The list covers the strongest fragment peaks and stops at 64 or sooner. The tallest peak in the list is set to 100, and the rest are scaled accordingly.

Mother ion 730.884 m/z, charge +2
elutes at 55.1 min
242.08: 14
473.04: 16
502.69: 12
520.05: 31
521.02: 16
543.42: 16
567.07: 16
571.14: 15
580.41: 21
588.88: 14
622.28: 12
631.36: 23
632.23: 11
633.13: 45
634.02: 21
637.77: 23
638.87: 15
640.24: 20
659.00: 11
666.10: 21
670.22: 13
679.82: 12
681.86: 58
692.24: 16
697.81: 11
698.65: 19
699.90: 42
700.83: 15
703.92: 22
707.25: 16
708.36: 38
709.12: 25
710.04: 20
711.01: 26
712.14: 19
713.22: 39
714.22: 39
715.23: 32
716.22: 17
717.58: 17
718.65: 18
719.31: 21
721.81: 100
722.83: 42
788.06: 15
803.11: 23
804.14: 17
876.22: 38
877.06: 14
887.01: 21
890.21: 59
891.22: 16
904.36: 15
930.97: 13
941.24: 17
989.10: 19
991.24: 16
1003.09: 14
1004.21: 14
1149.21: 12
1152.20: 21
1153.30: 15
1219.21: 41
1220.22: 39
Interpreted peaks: b2 = 242.08, y4 = 520.05, b5 = 571.14, y5 = 633.13, y5 iso1 = 634.02, prec-H2O++ = 721.81, y7 = 803.11, y8 = 890.21, y8 iso1 = 891.22, b9 = 941.24, y11 = 1219.21, y11 iso1 = 1220.22
ID: LQSEISAVLEESR [99%]
Elemental formula: C61H105N17O24
Share of listed intensity explained: 28%
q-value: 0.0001
Measured neutral mass: 1459.753 Da
Residues whose order the peaks leave open: L1-Q2, S3-I5, A7-V8, E10-R13

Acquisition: Peptides were generated by digestion with trypsin. The spectra were recorded with CID fragmentation. Fragment masses are of low resolution, good to about 0.5 m/z.